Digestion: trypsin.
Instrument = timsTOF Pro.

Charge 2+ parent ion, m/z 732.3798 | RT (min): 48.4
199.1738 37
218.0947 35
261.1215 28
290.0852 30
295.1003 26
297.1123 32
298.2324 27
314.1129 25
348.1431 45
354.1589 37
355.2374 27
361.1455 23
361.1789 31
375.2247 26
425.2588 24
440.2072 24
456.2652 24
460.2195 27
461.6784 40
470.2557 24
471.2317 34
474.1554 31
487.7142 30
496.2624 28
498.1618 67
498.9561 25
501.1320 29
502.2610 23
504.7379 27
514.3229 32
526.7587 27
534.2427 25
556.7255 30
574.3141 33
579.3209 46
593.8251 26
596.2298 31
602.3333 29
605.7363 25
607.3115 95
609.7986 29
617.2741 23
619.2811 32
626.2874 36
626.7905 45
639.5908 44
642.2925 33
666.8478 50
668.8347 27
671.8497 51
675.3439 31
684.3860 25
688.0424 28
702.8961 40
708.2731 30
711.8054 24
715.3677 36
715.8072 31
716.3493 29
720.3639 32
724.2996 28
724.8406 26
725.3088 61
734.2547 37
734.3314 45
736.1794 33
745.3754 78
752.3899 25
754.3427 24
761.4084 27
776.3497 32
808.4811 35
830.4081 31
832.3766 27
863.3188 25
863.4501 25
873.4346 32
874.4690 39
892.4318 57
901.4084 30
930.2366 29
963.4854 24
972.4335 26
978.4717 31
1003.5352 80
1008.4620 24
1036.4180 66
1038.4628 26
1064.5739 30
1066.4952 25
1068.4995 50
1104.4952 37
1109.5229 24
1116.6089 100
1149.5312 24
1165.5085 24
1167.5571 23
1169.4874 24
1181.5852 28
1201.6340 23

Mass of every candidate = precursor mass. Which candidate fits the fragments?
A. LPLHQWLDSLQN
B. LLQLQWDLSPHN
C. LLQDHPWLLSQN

Answer: C

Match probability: 0.98
Peaks accounted for: 261.12 -> y2 +QN, 348.14 -> y3 +S, 574.31 -> y5 +LL, 1109.52 -> y9, 355.24 -> b3 +LLQ, 470.26 -> b4 +D, 607.31 -> b5 +H, 1003.54 -> b8 +PWL, 502.26 -> b8^2+, 1116.61 -> b9 +L, 602.33 -> b10^2+ +S, 666.85 -> y11-H2O^2+, 873.43 -> b7-NH3, 593.83 -> b10-NH3^2+, 579.32 -> a5